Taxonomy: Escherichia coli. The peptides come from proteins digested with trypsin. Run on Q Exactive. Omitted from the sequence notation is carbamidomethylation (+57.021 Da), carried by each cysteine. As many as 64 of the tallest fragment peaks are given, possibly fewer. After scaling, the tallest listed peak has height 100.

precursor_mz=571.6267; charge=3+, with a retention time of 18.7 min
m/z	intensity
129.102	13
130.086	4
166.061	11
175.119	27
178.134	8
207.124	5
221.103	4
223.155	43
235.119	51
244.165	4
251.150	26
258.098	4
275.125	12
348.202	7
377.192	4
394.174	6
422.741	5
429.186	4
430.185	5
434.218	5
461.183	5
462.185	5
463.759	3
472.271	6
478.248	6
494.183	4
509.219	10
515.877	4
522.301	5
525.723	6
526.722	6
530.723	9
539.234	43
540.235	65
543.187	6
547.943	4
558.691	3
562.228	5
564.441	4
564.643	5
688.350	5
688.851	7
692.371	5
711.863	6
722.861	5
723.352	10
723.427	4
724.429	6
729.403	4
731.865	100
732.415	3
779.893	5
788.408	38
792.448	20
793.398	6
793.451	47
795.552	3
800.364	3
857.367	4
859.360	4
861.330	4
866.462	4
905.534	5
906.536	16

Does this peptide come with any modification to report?
No, nothing to report.

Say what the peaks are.
ion	m/z
y_1 +R	175.119
y_3 +VC	434.218
y_4 2+ +D	275.125
y_7 2+ +LHR	478.248
y_10 2+ +YKE	688.350
y_11 2+ +S	731.865
y_12 2+ +I	788.408
b_2 +HI	251.150
y_11-H2O 2+	722.861
y_11-NH3 2+	723.352
y_12-NH3 2+	779.893
a_2	223.155
y_10 2+ isotope	688.851

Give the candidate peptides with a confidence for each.
HISYKELHRDVCR
Certainty: 0.99

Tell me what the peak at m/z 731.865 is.
Peak at m/z 731.865, assigned y_11 2+: the last 11 residues (SYKELHRDVCR), charge 2+.

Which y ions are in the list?
y1, y3, y4, y7, y10, y11 and y12.

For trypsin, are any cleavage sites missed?
Missed sites: 2, after K5 and R9.